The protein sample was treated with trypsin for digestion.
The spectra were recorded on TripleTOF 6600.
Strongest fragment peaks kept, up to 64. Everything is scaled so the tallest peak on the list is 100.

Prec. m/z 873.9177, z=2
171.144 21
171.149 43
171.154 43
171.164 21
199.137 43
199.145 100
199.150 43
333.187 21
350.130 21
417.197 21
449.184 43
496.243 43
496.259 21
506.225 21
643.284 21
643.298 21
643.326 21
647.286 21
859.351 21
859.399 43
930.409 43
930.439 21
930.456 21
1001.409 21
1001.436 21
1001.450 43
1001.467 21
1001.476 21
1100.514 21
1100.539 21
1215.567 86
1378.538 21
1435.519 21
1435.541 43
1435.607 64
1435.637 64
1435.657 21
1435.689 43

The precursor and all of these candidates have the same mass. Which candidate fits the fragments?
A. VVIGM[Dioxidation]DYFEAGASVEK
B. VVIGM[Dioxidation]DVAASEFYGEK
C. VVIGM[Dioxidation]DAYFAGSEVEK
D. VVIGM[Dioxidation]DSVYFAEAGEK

VVIGM[Dioxidation]DVAASEFYGEK, choice B. The number of matched b and y ions is 6 for A, 12 for B, 6 for C and 7 for D.

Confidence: probable, 85%
Fragment ions: 333.187 [y3], 496.243 [y4], 643.298 [y5], 859.399 [y7], 930.409 [y8], 1001.450 [y9], 1100.514 [y10], 1215.567 [y11], 1378.538 [y12], 1435.607 [y13], 199.145 [b2], 647.286 [b6], 171.149 [a2], 350.130 [int(YGE)]